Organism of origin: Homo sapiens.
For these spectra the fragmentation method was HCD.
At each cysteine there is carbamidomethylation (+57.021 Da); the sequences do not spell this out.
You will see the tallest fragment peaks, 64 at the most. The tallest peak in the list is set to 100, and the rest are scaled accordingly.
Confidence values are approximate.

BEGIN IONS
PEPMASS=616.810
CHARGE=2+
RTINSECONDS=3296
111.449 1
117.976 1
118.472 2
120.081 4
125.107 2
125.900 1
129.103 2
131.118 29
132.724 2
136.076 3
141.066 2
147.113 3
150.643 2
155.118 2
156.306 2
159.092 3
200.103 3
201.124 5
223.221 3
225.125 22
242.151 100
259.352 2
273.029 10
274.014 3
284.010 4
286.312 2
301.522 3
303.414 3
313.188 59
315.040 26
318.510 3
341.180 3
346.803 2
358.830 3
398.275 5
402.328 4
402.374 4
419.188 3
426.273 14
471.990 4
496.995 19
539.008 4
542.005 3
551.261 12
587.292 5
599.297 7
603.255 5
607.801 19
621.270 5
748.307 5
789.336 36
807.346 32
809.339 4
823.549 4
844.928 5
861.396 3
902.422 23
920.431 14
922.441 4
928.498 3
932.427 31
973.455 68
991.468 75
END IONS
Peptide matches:
1. LQALWNACEK [75%]
Precursor neutral mass: 1231.605 Da
Ion assignments: 129.103 y1-H2O+; 147.113 y1+; 159.092 W immonium; 200.103 internal-QA; 225.125 b2-NH3+; 242.151 b2+; 313.188 b3+; 398.275 a4+; 426.273 b4+; 551.261 y9-H2O++; 603.255 y5-H2O+; 607.801 precursor-H2O++; 621.270 y5+; 789.336 y6-H2O+; 807.346 y6+; 902.422 y7-H2O+; 920.431 y7+; 973.455 y8-H2O+; 991.468 y8+